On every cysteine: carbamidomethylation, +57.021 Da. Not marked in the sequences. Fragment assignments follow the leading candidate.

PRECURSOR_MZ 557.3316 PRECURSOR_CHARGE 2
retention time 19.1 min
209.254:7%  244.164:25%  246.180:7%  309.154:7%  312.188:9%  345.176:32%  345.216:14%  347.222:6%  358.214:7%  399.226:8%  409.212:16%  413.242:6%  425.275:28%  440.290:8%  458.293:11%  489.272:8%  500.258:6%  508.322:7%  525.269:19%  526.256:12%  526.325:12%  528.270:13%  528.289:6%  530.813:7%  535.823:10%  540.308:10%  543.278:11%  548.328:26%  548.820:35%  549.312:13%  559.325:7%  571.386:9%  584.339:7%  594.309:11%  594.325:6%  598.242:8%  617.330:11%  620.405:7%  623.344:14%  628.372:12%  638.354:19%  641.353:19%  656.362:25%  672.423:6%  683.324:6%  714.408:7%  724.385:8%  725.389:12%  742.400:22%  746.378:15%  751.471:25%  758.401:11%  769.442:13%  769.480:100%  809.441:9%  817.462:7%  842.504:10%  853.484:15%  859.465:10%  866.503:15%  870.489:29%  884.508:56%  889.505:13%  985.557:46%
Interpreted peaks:
244.164 → y2
345.216 → y3
458.293 → y4
571.386 → y5
672.423 → y6
769.480 → y7
884.508 → y8
985.557 → y9
345.176 → b3
543.278 → b5
656.362 → b6
769.442 → b7
870.489 → b8
440.290 → y4-H2O
751.471 → y7-H2O
866.503 → y8-H2O
525.269 → b5-H2O
526.256 → b5-NH3
638.354 → b6-H2O
548.328 → precursor-H2O++
548.820 → precursor-NH3++
425.275 → int(PTIL)
526.325 → int(PTILT)
First choice: KTDPTILTPK (almost certain, 99%)
Elemental formula: C50H88N12O16 | Mass error: +4.1 ppm | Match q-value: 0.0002 | Precursor neutral mass: 1112.649 Da | Specificity: one end was not made by the enzyme | Order not shown by the fragments: P9-K10

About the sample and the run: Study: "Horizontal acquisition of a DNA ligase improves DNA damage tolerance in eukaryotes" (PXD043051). Sample origin: Adineta vaga. Sample conditions: material: whole animal soluble protein extract. Proteins were subjected to digestion with trypsin. Data acquired on timsTOF Pro.